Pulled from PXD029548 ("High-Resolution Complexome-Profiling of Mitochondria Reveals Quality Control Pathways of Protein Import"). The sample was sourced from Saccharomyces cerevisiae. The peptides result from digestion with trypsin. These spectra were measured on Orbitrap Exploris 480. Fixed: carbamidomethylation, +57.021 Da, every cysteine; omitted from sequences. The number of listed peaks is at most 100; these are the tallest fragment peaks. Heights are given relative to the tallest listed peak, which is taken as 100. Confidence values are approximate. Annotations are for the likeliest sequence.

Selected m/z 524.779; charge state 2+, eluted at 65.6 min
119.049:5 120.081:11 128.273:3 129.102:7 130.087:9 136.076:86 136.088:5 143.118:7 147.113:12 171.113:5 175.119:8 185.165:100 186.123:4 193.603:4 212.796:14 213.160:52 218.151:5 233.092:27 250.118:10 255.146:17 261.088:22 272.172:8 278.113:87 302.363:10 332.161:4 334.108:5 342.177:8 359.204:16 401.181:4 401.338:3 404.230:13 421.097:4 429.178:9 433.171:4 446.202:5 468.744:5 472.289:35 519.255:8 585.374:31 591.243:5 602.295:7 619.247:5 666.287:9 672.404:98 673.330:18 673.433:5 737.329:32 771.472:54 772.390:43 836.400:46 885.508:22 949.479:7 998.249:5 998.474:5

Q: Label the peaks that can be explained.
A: 147.113: y1+ | 218.151: y2+ | 404.230: y3+ | 519.255: y4+ | 666.287: y5+ | 737.329: y6+ | 836.400: y7+ | 949.479: y8+ | 213.160: b2+ | 129.102: y1-H2O+ | 130.087: y1-NH3+ | 602.295: y5-CH4SO+ | 673.330: y6-CH4SO+ | 185.165: a2+ | 334.108: internal AM[+15.9949]D

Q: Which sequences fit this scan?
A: VLVAM[+15.9949]DWAK - secure
Probably co-isolated: YNVSIISPR [z=2] - 175.119: y1+ | 272.172: y2+ | 278.113: b2+ | 359.204: y3+ | 472.289: y4+ | 585.374: y5+ | 672.404: y6+ | 771.472: y7+